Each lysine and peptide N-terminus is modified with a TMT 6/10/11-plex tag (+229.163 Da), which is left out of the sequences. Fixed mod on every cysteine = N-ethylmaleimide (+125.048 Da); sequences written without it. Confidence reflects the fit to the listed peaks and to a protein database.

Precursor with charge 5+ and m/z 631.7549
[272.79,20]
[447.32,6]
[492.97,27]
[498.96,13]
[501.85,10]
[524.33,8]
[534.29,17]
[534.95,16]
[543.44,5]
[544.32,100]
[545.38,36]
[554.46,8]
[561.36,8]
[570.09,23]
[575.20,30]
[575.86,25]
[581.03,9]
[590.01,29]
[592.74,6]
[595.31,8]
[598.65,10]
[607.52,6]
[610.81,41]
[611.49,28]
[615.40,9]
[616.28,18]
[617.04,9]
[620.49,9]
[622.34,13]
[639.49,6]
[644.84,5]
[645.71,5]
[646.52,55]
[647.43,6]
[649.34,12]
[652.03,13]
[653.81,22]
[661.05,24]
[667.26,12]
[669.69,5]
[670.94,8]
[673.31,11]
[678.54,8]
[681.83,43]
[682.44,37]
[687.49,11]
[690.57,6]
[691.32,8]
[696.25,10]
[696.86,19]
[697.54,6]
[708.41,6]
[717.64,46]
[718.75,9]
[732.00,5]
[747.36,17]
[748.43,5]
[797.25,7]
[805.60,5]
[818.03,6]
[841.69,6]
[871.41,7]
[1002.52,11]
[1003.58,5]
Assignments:
  447.32 y2 +AK
  544.32 y3 +P
  272.79 y3^2+
  615.40 y4 +A
  498.96 y9^2+
  534.29 y10^2+ +A
  570.09 y11^2+ +A
  620.49 y12^2+ +T
  670.94 y13^2+ +T
  561.36 b3 +AFL
  747.36 b5 +AD
  1002.52 b8 +PSA
  610.81 b10^2+ +FA
  646.52 b11^2+ +A
  681.83 b12^2+ +A
  717.64 b13^2+ +A
  543.44 b3-18
  545.38 y3 iso1
  748.43 b5 iso1
Sequence: AFLADPSAFAAAAPAAAATTAAPAAAAAPAK
How sure: strong, 90%
Monoisotopic mass: 3153.7228 Da
Error: +4.8 ppm
Matched intensity: 46%
Bond coverage: 15 of 30
Taxon: Mus musculus

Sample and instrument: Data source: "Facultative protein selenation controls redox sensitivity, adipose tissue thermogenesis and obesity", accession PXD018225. The sample was obtained from Mus musculus. Digestion was done with trypsin. Fragmentation by CID; spectra measured on LTQ Orbitrap Velos. Expect fragment mass errors of up to 0.5 m/z.